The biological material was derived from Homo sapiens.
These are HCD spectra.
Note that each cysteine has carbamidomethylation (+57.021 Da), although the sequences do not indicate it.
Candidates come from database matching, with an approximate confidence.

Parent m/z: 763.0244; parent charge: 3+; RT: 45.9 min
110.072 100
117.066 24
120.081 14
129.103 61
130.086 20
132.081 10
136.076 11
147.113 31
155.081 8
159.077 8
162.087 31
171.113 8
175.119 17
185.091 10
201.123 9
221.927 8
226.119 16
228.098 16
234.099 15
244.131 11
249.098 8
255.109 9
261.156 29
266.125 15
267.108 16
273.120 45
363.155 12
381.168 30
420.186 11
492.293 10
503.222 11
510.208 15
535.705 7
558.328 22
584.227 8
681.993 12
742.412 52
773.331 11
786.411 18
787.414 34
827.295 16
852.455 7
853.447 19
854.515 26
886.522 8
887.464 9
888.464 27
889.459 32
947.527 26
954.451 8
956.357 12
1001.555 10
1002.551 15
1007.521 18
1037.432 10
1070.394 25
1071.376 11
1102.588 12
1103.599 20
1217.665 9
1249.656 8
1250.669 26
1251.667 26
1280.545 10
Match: GWHEMDAENPLHQPSPSLNK 0.99
Molecular formula: C99H147N29O32S
Theoretical neutral mass: 2286.0488 Da
Precursor error: +1.1 ppm
Intensity explained: 50%
Backbone bonds with an ion: 11 of 19
Source protein: Hydroxyacyl-coenzyme A dehydrogenase, mitochondrial (HADH, Q16836)
Residues: 276-295
Protein's organism: Homo sapiens
Residues whose order the peaks leave open: G1-W2, M5-E8, H12-Q13, P14-S15, P16-L18
Peaks accounted for: 147.113 (y1); 261.156 (y2); 558.328 (y5); 742.412 (y7); 1007.521 (y9); 1217.665 (y11); 681.993 (y18+++); 381.168 (b3); 510.208 (b4); 956.357 (b8); 1070.394 (b9); 535.705 (b9++); 584.227 (b10++); 1280.545 (b11); 773.331 (b13++); 129.103 (y1-H2O); 130.086 (y1-NH3); 244.131 (y2-NH3); 852.455 (y8-H2O); 853.447 (y8-NH3); 363.155 (b3-H2O); 185.091 (int. PS); 201.123 (int. SL); 226.119 (int. QP); 249.098 (int. HE-H2O); 266.125 (int. HQ); 267.108 (int. HE); 110.072 (Imm-H)